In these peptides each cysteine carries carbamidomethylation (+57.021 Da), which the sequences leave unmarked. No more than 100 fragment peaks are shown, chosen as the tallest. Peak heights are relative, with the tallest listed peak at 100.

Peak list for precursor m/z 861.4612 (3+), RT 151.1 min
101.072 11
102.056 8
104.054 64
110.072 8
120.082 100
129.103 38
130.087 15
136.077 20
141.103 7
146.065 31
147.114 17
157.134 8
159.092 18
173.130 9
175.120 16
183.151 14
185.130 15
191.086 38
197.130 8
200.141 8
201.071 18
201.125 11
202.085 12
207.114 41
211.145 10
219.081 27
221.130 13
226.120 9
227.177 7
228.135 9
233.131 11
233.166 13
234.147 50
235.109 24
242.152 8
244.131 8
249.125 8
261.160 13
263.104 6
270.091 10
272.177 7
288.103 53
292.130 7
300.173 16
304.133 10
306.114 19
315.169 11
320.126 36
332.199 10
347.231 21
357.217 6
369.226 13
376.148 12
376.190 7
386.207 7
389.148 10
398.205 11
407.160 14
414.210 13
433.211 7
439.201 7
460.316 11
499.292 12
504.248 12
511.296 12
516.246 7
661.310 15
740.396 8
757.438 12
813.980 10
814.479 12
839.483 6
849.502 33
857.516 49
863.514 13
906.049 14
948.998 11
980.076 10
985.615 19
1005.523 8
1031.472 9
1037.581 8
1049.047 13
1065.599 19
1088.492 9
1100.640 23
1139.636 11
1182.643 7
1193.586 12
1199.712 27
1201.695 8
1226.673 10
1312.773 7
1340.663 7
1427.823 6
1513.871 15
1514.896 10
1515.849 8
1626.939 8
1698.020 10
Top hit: MSSFGDFIALSNIVDKPTAQIISK
Est. probability: 0.99
Lower-ranked matches: nothing close
Calculated mass: 2581.3462 Da; Cleavages seen: 15 of 23; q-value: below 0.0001; Protein: Bifunctional phosphoribosylaminoimidazolecarboxamide formyltransferase/IMP cyclohydrolase (ADE17, Q5A6R2); Order not fixed by the main ion series: M1-S2, G5-F7, S11-I13, P17-Q20
Ion assignments:
y1	147.114
y2	234.147
y3	347.231
y4	460.316
y8	857.516
y9	985.615
y10	1100.640
y11	1199.712
y14	1513.871
y14 2+	757.438
y15 2+	813.980
y16 2+	849.502
y17 2+	906.049
y20 2+	1065.599
y22 2+	1182.643
b2	219.081
b3	306.114
y1-H2O	129.103
y1-NH3	130.087
b2-H2O	201.071
b3-H2O	288.103
a2	191.086
int(IA-CO)	157.134
int(LS-CO)	173.130
int(IA)	185.130
int(NI-CO)	200.141
int(LS)	201.125
int(SN)	202.085
int(SF-CO)	207.114
int(II)	227.177
int(NI)	228.135
int(FI-CO)	233.166
int(SF)	235.109
int(QI)	242.152
int(DK)	244.131
int(FI)	261.160
int(DF)	263.104
int(SFG)	292.130
int(LSN)	315.169
int(FGD)	320.126
int(FIA)	332.199
int(DFI)	376.190
int(ALSN)	386.207
int(PTAQ)	398.205
int(SFGD)	407.160
int(GDFI)	433.211
imm(Q)	101.072
imm(M)	104.054
imm(F)	120.082
y15 2+ isotope	814.479

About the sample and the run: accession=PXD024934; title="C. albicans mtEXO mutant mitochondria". The sample is from Candida albicans. Recorded for this sample: material: isolated mitochondria; extract: FASP trypsin digest. Peptides were produced with trypsin as the protease. Instrument and fragmentation method: LTQ Orbitrap Elite, HCD.